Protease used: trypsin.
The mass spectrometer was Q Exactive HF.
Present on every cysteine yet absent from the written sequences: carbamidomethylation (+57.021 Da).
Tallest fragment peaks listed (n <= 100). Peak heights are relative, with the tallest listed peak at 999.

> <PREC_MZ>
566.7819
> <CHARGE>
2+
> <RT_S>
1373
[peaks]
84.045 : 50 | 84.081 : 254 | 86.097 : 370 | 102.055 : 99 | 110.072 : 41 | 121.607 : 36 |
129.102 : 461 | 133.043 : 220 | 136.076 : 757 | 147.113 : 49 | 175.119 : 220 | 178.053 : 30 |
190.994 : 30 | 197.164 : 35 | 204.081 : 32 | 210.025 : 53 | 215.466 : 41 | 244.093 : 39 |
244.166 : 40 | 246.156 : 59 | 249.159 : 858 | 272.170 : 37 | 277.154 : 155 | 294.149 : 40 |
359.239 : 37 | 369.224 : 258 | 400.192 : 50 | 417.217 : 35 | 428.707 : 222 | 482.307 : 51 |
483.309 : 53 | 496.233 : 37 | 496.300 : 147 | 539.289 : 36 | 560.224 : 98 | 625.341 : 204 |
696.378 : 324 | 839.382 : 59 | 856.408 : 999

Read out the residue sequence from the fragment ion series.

Precursor m/z = 566.7819, charge = 2+, neutral mass = 1131.549 Da.

The y ions, taken from the C-terminus, build up from water plus a proton (19.018):
y1 175.119: +156.101 = R
y2 246.156: +71.037 = A
y3 359.239: +113.083 = L/I
y4 496.300: +137.061 = H
y5 625.341: +129.041 = E
y6 696.378: +71.037 = A
y7 856.408: +160.030 = C(+57.02)
MH+ exceeds the last y ion by 276.15, corresponding to a gap consistent with L/I + Y

The steps fix [276.15]CAEHLAR, where a mass stands for residues that they leave open. L stands for leucine or isoleucine, which have the same mass.

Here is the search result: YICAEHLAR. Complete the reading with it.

- YI: calculated 276.147, observed 276.15
Peptide mass: 1131.550 Da (calculated).

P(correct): 0.99
Labelled peaks:
84.045,E-H2O immonium
86.097,L/I immonium
102.055,E immonium
110.072,H immonium
133.043,C(cam) immonium
136.076,Y immonium
175.119,y1
246.156,y2
249.159,a2
277.154,b2
359.239,y3
428.707,y7++
496.300,y4
625.341,y5
696.378,y6
839.382,y7-NH3
856.408,y7